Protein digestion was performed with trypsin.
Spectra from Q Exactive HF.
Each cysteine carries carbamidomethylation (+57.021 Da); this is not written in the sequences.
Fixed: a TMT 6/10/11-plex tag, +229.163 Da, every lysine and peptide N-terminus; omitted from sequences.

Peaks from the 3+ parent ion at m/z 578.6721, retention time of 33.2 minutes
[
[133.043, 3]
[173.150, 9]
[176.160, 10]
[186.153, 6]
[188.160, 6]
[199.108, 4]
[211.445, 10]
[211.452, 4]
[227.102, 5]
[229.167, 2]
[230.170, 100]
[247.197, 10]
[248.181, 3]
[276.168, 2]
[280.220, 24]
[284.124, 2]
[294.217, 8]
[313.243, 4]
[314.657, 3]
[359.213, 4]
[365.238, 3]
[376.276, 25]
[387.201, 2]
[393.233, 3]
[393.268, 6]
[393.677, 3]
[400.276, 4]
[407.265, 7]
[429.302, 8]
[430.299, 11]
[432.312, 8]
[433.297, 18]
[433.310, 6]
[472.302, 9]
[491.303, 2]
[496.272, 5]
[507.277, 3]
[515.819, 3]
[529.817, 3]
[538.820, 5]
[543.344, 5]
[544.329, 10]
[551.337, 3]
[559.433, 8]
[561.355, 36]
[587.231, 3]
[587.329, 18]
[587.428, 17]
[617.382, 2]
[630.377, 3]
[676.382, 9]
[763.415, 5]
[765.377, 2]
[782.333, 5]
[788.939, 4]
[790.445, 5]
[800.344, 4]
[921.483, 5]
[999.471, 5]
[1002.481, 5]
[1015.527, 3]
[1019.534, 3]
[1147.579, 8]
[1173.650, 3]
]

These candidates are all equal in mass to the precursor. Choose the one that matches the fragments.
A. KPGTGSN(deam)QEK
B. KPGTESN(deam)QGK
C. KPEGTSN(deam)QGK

KPEGTSN(deam)QGK, candidate C. The b and y ion matches total 4 for A, 11 for B and 13 for C.

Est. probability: 0.99
Annotated peaks: intact tag (230.17), y3 (561.36), y1 (376.28), b7++ (587.33), y2 (433.30), b1 (587.43), y3-NH3 (544.33), y4 (676.38), a1 (559.43), y9 (1147.58), b1++ (294.22), b3++ (407.27), y5 (763.42), y3-H2O (543.34), y7 (921.48), int(PEGTSN(deam)) (587.23), b6++ (529.82), b7 (1173.65), int(PEG) (284.12)